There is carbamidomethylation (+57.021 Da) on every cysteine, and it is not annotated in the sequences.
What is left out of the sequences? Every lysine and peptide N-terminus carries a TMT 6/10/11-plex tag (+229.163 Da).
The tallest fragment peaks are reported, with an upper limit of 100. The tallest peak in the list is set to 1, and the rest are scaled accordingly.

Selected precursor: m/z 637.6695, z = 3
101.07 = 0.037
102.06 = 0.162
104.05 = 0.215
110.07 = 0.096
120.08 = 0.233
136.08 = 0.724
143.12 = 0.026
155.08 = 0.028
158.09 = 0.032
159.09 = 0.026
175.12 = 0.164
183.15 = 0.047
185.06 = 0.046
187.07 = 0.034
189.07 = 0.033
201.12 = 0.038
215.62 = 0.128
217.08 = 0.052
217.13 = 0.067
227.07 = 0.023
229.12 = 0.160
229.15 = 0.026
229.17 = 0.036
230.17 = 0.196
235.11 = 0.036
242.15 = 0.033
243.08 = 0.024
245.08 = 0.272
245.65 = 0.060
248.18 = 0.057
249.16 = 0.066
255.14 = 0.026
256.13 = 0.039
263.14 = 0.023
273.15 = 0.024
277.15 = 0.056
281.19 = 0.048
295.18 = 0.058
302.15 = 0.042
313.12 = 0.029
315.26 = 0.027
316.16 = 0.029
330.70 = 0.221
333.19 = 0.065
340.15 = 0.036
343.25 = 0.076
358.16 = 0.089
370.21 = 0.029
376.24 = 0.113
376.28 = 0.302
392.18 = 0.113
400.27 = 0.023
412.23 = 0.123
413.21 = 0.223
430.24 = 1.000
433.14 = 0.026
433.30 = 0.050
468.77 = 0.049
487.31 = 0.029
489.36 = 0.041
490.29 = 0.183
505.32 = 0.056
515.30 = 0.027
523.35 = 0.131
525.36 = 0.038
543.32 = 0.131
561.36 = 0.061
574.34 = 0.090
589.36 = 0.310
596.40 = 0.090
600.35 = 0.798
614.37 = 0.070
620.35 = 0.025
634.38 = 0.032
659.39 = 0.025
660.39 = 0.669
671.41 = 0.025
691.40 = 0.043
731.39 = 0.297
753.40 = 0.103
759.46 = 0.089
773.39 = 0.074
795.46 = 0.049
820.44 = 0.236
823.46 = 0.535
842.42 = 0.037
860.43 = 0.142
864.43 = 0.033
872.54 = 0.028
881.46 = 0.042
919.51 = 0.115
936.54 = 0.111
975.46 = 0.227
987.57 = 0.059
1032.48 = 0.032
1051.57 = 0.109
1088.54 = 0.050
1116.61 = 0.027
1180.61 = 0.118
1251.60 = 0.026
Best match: LM[Oxidation]VAYLDEMGLPGTR, probability 0.99
Molecular formula: C81[13C]4H140N19[15N]O25S2; Calculated mass: 1909.9844 Da; Matched intensity: 73%; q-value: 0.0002; Taxon: Oceanidesulfovibrio marinus; Observed mass: 1909.987 Da; Residues the ladder does not order: G13-T14
Assigned peaks: y4 (430.24), y6 (600.35), imm(Y) (136.08), b4 (660.39), b5 (823.46), b3 (589.36), y7 (731.39), int(DE) (245.08), y9 (975.46), y4-17 (413.21), imm(M) (104.05), tag ion (230.17), b2 (490.29), y1 (175.12), imm(E) (102.06), int(LD) (229.12), y8 (860.43), y5 (543.32), y4^2+ (215.62), y4-18 (412.23), b8 (1180.61), int(YLD) (392.18), b6 (936.54), b7 (1051.57), b4-64 (596.40), b5-64 (759.46), int(LDE) (358.16), b1 (343.25), int(YL-28) (249.16), y3 (333.19), a3 (561.36), b7-64 (987.57), int(YL) (277.15), int(DE-28) (217.08), y10 (1088.54), a5 (795.46), int(MGL) (302.15), int(PGT) (256.13), int(LD-28) (201.12), b3-64 (525.36), y8-18 (842.42), int(AY) (235.11), int(LDE-18) (340.15), int(MG) (189.07), y1-17 (158.09), y3-17 (316.16), b6-64 (872.54), int(PG) (155.08), b8-64 (1116.61), a1 (315.26), int(DEMG) (433.14), y11 (1251.60), int(DE-18) (227.07)

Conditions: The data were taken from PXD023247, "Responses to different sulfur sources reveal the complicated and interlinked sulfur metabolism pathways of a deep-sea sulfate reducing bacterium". The sample under study is from Oceanidesulfovibrio marinus. Recorded for this sample: run type: fraction series; strain: CS1; material: cells. Protein cleavage by trypsin. Acquired on Q Exactive Plus with HCD.